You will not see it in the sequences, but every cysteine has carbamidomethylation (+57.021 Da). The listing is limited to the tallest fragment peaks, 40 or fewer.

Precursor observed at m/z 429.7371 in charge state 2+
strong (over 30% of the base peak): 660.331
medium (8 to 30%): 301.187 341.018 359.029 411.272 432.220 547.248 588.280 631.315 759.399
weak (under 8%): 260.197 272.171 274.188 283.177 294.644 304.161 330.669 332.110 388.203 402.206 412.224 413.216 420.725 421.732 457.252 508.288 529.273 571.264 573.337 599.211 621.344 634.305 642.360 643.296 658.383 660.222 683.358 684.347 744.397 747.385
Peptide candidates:
1. VVIDQER	99%
Chemical formula: C36H63N11O13 | Monoisotopic mass: 857.4607 Da | Precursor mass error: -1.2 ppm | Explained intensity: 52% | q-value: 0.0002
Fragment matches:
660.331 y5
547.248 y4
432.220 y3
759.399 y6
330.669 y5^2
304.161 y2

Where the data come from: Sample source (organism): Myxococcus xanthus. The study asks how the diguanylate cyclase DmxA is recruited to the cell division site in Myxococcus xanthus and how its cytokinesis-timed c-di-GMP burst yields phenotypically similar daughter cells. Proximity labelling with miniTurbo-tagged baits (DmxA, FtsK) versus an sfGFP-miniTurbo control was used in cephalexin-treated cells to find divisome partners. Cleaved with trypsin. Peptides were fragmented with HCD and the spectra were recorded on Orbitrap Exploris 480.